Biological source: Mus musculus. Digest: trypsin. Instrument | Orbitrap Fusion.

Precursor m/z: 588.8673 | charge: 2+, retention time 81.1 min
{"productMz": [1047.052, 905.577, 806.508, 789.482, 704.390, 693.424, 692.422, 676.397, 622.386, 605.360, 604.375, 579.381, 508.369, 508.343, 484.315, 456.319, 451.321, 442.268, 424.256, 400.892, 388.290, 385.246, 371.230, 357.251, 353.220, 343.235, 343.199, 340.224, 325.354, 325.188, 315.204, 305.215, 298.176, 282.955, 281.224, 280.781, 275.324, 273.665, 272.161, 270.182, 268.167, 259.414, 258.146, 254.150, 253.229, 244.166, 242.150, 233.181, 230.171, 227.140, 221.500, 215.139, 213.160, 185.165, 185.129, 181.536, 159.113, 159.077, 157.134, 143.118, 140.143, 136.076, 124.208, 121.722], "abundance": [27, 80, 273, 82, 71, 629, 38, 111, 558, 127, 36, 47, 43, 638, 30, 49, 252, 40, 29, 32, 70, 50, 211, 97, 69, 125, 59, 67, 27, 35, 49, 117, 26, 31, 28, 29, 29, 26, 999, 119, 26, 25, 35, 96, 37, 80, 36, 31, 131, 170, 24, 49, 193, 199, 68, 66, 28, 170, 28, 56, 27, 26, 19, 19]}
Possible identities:
- TGIVLANGK(tmtpro) - 0.99
PTMs: a TMTpro tag on K9; Theoretical neutral mass: 1175.7199 Da; Precursor error: +0.2 ppm; Backbone bonds with an ion: 7 of 8; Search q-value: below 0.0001; Source protein: Microtubule-associated protein 1A (Map1a, Q9QYR6); Residues: 227-235; Taxon: Mus musculus; Neutral mass: 1175.720 Da
Fragment ions: 451.321 y1; 508.343 y2; 622.386 y3; 693.424 y4; 806.508 y5; 905.577 y6; 159.077 b2; 272.161 b3; 371.230 b4; 484.315 b5; 604.375 y3-H2O; 605.360 y3-NH3; 676.397 y4-NH3; 789.482 y5-NH3; 254.150 b3-H2O; 353.220 b4-H2O; 244.166 a3; 343.235 a4; 456.319 a5; 157.134 internal-LA-CO; 185.129 internal-LA; 185.165 internal-IV-CO; 213.160 internal-IV; 270.182 internal-GIV; 305.215 intact tag